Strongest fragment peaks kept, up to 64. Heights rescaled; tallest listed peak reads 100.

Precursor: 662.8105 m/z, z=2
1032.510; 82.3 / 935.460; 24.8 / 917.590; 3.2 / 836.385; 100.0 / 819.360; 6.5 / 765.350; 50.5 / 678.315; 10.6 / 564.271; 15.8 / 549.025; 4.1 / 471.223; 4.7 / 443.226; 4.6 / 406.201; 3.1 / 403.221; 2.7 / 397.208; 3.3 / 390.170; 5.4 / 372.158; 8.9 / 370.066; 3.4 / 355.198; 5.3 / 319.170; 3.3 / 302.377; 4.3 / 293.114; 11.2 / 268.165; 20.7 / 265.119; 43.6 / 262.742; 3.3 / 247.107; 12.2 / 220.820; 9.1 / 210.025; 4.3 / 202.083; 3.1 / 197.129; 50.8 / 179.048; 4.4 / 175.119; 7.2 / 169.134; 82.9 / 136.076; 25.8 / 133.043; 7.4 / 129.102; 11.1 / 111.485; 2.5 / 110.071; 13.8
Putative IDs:
#1 EYPVASNGTSSGR - 99%
Mods: none | Formula: C54H85N17O22 | Monoisotopic mass: 1323.6055 Da | Intensity explained: 86% | Cleavages seen: 9 of 12 | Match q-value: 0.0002 | Observed mass: 1323.606 Da
Annotation:
y(1) 175.119
y(3) 319.170
y(4) 406.201
y(6) 564.271
y(7) 678.315
y(8) 765.350
y(9) 836.385
y(10) 935.460
y(11) 1032.510
b(2) 293.114
b(3) 390.170
y(9)-NH3 819.360
b(3)-H2O 372.158
b(4)-H2O 471.223
a(2) 265.119
int. PV-CO 169.134
int. PV 197.129
int. SN 202.083
int. PVA 268.165
int. PVAS 355.198
imm. Y 136.076

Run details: Digestion of the proteins employed trypsin. Tandem mass spectra were obtained on Orbitrap Fusion. Peaks come from MaxQuant's processed lists, in which most multiply charged fragments are given as 1+.